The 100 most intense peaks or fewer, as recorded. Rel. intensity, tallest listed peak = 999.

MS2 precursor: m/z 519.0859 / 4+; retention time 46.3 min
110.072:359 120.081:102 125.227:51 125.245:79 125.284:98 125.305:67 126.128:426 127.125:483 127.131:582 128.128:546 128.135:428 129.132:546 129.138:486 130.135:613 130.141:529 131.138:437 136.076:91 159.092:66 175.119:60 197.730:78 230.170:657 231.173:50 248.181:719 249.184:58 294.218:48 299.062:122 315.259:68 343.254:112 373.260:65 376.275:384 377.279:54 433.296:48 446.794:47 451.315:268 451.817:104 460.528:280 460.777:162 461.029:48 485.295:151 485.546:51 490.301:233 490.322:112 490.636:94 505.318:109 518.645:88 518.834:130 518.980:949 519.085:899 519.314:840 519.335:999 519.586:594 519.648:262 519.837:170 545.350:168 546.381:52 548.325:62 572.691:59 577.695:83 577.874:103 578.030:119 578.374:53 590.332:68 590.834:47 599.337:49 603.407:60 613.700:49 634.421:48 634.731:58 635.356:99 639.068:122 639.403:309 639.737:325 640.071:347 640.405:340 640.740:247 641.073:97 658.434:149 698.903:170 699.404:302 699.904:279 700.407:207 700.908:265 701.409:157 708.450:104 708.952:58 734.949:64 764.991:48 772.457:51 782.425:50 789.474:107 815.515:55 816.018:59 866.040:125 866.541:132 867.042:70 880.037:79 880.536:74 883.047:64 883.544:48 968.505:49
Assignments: 376.275 is y1+; 451.315 is y4++; 708.450 is y8++; 764.991 is y9++; 815.515 is y10++; 866.040 is y11++; 577.695 is y11+++; 343.254 is b1+; 545.350 is b3+; 658.434 is b4+; 789.474 is b5+; 577.874 is y6-NH3++; 634.421 is y7-NH3++; 315.259 is a1+; 519.085 is parent++++; 230.170 is tag ion; 126.128 is reporter; 127.125 is reporter; 127.131 is reporter; 128.128 is reporter; 128.135 is reporter; 129.132 is reporter; 129.138 is reporter; 130.135 is reporter; 130.141 is reporter; 131.138 is reporter; 231.173 is tag ion M+1; 377.279 is y1+ M+1; 451.817 is y4++ M+1; 519.335 is parent++++ M+1; 519.586 is parent++++ M+2; 519.837 is parent++++ M+3; 578.030 is y11+++ M+1; 578.374 is y6-NH3++ M+1; 708.952 is y8++ M+1; 816.018 is y10++ M+1; 866.541 is y11++ M+1; 867.042 is y11++ M+2
ID: [+229.1629]-ITTIMLNRPAK[+229.1629]K[+229.1629] (99%)
Mods: a TMT 6/10/11-plex tag on the N-terminus, a TMT 6/10/11-plex tag on K11 and a TMT 6/10/11-plex tag on K12; Molecular formula: C85[13C]12H172N21[15N]3O22S; Calculated mass: 2072.3112 Da; Precursor error: +1.6 ppm; Share of listed intensity explained: 52%; Bond coverage: 7 of 11; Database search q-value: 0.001; Neutral mass: 2072.314 Da; Order taken from the database: L6-R8, P9-K11
Likely co-fragmented peptide: [+229.1629]-K[+229.1629]WFSGDK[+229.1629]/3 at m/z 518.98, with 548.325 is y3+; 635.356 is y4+; 782.425 is y5+; 968.505 is y6+

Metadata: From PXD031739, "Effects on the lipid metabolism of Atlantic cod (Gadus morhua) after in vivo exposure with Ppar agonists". Organism(s): Gadus morhua. Juvenile male Atlantic cod were injected with the Ppar agonists WY-14,643 or GW501516 at low and high dose, or with solvent control. Liver proteomics with TMT 10-plex labelling was used to study effects on lipid metabolism. Conditions of this sample: material: liver. Proteolysis was carried out with trypsin. Instrument: Q Exactive, HCD.